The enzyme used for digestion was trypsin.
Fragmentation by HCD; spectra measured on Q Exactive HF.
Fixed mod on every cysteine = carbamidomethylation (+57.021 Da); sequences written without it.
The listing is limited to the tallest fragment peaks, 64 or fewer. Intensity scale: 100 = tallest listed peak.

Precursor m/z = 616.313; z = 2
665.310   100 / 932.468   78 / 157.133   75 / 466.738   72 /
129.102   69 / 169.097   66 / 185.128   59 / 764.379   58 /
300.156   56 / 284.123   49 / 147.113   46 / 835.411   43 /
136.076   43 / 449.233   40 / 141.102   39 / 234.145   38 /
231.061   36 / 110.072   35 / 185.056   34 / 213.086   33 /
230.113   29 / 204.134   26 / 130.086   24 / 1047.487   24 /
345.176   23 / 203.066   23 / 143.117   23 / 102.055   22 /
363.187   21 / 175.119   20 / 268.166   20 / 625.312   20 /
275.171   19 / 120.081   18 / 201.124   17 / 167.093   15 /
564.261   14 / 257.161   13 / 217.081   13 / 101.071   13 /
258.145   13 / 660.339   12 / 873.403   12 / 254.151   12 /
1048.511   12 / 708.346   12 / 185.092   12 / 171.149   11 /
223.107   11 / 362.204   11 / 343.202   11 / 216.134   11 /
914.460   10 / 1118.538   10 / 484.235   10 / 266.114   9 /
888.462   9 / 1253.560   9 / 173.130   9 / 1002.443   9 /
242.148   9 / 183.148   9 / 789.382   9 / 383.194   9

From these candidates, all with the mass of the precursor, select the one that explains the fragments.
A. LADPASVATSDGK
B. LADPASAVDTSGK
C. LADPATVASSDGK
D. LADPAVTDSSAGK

Option D: LADPAVTDSSAGK.

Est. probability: 99%
Ions assigned: 129.102 y_1-18; 130.086 y_1-17; 141.102 internal PA-28; 147.113 y_1; 157.133 a_2; 169.097 internal PA; 173.130 internal VT-28; 185.056 internal DS-18; 185.092 internal DP-28; 185.128 b_2; 201.124 internal VT; 203.066 internal DS; 204.134 y_2; 213.086 internal DP; 217.081 internal TD; 257.161 y_3-18; 258.145 y_3-17; 268.166 internal PAV; 275.171 y_3; 284.123 internal ADP; 300.156 b_3; 345.176 y_4-17; 362.204 y_4; 383.194 internal DPAV; 449.233 y_5; 466.738 y_10^2; 564.261 y_6; 665.310 y_7; 764.379 y_8; 835.411 y_9; 914.460 y_10-18; 932.468 y_10; 1047.487 y_11; 1118.538 y_12